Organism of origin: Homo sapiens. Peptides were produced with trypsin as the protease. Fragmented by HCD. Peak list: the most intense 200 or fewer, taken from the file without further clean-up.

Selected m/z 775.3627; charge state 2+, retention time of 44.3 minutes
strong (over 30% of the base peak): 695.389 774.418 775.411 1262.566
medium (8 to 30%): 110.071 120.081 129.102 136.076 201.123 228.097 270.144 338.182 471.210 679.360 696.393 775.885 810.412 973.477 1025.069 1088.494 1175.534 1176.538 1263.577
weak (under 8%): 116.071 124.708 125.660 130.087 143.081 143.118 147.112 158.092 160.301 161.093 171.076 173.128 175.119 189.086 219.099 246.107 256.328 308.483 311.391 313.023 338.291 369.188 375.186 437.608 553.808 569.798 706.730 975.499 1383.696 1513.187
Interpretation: SSLSSDYDPFIYR
Probability: 99%
Competing matches: none close
Modifications: none | Elemental formula: C70H100N16O24 | Monoisotopic mass: 1548.7096 Da | Mass error: +0.8 ppm | Intensity explained: 54% | Protein: E3 ubiquitin-protein ligase ZNRF3 (ZNRF3, Q9ULT6) | Species: Homo sapiens
Assignments:
120.081	imm(F)
136.076	imm(Y)
158.092	y1-NH3
173.128	int(SL-CO)
175.119	y1
201.123	int(SL)
270.144	b3-H2O
338.182	y2
375.186	b4
695.389	y5
696.393	y5 13C
810.412	y6
973.477	y7
1088.494	y8
1175.534	y9
1176.538	y9 13C
1262.566	y10
1263.577	y10 13C